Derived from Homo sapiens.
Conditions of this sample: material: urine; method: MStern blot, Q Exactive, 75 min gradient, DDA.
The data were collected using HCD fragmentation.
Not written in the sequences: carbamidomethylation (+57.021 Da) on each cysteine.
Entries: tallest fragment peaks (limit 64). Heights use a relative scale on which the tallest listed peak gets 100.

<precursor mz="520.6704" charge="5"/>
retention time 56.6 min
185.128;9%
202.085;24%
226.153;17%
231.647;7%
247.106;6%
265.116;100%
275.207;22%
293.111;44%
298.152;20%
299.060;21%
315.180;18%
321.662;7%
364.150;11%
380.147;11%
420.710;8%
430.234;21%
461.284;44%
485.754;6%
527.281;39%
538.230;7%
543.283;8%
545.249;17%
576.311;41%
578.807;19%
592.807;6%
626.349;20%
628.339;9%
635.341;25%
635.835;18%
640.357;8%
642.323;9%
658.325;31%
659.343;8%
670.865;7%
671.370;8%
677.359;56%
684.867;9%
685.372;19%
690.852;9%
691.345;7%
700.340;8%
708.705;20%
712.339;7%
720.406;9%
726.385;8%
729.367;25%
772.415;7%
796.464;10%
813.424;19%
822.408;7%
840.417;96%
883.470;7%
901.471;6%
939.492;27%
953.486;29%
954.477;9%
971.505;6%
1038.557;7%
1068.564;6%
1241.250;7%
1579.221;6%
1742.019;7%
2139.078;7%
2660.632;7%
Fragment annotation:
mz,ion
185.128,int. AL
226.153,int. PK
265.116,a2
275.207,y2
293.111,b2
315.180,int. WK
364.150,b3
420.710,y6++
461.284,y3
527.281,int. PKSDV
545.249,int. DCLR
576.311,y4
626.349,int. PKSDVV
659.343,y5-H2O
677.359,y5
684.867,y11++
822.408,y6-H2O
840.417,y6
939.492,y7
953.486,b16-NH3++
1038.557,y8
Candidate peptides:
- YEALDCLRIPKSDVVYTDWKK (confident, 99%)
PTMs: only the fixed ones
Theoretical neutral mass: 2598.3152 Da
Precursor mass error: +0.2 ppm
Protein match: Alpha-1-acid glycoprotein 1 (ORM1, P02763)
Protein's organism: Homo sapiens